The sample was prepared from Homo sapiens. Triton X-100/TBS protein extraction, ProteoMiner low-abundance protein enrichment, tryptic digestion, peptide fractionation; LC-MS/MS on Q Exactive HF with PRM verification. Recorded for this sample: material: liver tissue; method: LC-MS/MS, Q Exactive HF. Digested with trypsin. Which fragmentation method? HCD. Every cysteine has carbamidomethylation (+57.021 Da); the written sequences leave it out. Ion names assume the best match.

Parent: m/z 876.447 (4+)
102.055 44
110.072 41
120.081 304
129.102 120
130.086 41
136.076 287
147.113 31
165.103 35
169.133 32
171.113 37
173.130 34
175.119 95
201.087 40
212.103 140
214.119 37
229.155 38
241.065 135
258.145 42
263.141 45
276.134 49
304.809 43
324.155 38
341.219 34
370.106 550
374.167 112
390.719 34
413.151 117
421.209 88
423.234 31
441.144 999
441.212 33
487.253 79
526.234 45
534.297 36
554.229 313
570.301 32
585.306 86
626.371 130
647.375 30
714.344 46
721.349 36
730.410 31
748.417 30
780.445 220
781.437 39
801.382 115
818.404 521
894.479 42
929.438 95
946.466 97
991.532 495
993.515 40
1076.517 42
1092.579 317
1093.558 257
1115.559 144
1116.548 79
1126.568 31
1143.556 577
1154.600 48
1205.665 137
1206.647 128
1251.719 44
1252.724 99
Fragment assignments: 102.055 (imm E); 120.081 (imm F); 136.076 (imm Y); 175.119 (y1); 214.119 (b2); 324.155 (EPP internal); 390.719 (y6^2+); 421.209 (EPPP internal); 423.234 (y3); 570.301 (y4); 585.306 (b5); 647.375 (PPPELL internal); 780.445 (y6); 894.479 (y7); 991.532 (y8); 1092.579 (y9); 1115.559 (a10); 1143.556 (b10); 1205.665 (y10)
First choice: VNSQRPFNAEPPPELLTEN[Deamidated]YITPNPIFFTR (confidence 0.80); VNSQRPFNAEPPPELLTENYITPNPIFFTR as its M+1 isotope (confidence 0.05)
Source protein: Sulfite oxidase, mitochondrial (SUOX, P51687) | Residues: 188-217 | Taxon: Homo sapiens | Precursor neutral mass: 3501.759 Da